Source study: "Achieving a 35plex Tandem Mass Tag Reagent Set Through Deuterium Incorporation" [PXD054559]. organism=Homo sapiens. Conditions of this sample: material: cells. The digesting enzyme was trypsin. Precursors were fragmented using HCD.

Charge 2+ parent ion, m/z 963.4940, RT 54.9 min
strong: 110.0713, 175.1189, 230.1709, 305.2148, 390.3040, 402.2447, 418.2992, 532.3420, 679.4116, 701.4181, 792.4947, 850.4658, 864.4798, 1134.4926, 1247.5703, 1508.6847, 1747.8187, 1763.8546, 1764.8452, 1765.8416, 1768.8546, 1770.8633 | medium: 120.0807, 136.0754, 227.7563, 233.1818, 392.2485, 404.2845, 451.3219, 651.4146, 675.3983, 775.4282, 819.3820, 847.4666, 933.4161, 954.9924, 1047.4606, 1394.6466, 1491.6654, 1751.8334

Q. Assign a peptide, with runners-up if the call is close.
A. [TMTpro]-INFLSNNQC[Carbamidomethyl]ENIR
Match confidence: confident, 99%
Lower-ranked matches: none close

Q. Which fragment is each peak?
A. 175.1189: y1, 402.2447: y3, 819.3820: y6, 933.4161: y7, 1047.4606: y8, 1134.4926: y9, 1247.5703: y10, 1394.6466: y11, 1508.6847: y12, 418.2992: b1, 532.3420: b2, 679.4116: b3, 792.4947: b4, 1491.6654: y12-17, 390.3040: a1, 651.4146: a3, 954.9924: parent-17^2, 120.0807: imm. F, 305.2148: intact tag

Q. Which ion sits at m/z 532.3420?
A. The peak at m/z 532.3420 is the ion b2, which here means the first 2 residues (IN), charge 1+.

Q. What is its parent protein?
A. Origin recognition complex subunit 3 (ORC3, Q9UBD5), residues 355 to 367.